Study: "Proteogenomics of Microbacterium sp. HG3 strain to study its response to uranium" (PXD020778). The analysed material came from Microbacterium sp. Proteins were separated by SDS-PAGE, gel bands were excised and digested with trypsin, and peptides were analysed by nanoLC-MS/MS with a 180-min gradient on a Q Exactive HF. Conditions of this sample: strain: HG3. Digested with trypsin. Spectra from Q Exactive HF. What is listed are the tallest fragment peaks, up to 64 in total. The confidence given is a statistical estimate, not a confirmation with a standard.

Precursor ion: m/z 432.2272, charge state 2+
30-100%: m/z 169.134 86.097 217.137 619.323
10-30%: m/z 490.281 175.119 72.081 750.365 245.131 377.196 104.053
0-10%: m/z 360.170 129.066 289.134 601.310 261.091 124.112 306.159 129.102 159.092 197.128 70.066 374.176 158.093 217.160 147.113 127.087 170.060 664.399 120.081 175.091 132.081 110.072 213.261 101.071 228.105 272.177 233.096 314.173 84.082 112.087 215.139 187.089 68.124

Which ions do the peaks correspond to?
86.097 Imm-L/I; 104.053 Imm-M; 112.087 Imm-R-NH3; 158.093 y1-NH3; 175.119 y1; 217.137 a2; 233.096 internal ME-CO; 245.131 b2; 261.091 internal ME; 289.134 y2-NH3; 306.159 y2; 314.173 internal EIA; 360.170 y3-NH3; 374.176 b3; 377.196 y3; 490.281 y4; 601.310 y5-H2O; 619.323 y5; 750.365 y6

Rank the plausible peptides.
* LMEIAMR (99%)

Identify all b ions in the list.
b2 and b3.

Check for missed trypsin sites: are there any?
Zero missed sites.